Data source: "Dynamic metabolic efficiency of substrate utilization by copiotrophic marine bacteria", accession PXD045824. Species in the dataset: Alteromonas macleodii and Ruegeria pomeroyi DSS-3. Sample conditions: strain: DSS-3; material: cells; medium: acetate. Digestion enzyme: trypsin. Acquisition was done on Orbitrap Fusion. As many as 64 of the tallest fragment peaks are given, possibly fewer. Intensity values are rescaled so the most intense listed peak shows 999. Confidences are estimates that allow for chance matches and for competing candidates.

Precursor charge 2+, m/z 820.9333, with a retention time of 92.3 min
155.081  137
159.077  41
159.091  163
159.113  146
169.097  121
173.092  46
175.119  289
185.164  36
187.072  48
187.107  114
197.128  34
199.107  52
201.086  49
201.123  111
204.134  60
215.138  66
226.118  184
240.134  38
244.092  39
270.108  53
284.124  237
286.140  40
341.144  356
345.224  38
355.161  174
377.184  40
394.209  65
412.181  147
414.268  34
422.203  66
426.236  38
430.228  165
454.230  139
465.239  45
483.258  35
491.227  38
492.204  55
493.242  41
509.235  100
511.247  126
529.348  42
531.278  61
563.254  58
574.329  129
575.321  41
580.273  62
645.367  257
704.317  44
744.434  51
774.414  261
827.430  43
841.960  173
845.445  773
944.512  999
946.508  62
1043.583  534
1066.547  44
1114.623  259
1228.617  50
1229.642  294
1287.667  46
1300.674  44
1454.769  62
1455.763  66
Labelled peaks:
  175.119 y1
  345.224 y3
  574.329 y6
  645.367 y7
  774.414 y8
  845.445 y9
  944.512 y10
  1043.583 y11
  1114.623 y12
  1229.642 y13
  1300.674 y14
  1454.769 y16
  187.107 b2
  827.430 y9-H2O
  169.097 b2-H2O
  226.118 b3-H2O
  394.209 b5-H2O
  509.235 b6-H2O
  580.273 b7-H2O
  159.113 a2
  155.081 GP internal
  159.077 TG internal
  173.092 AT internal
  187.072 AD internal
  201.086 AE internal
  284.124 PAD internal
  286.140 DAV internal
  341.144 GPAD internal
  355.161 PADA internal
  454.230 PADAV internal
  1455.763 y16 iso1
ID: SVGPADAVVAEAGATGLR (99%)
Chemical formula: C69H117N21O25
Calculated mass: 1639.8529 Da
Precursor mass error: -0.5 ppm
Matched intensity: 74%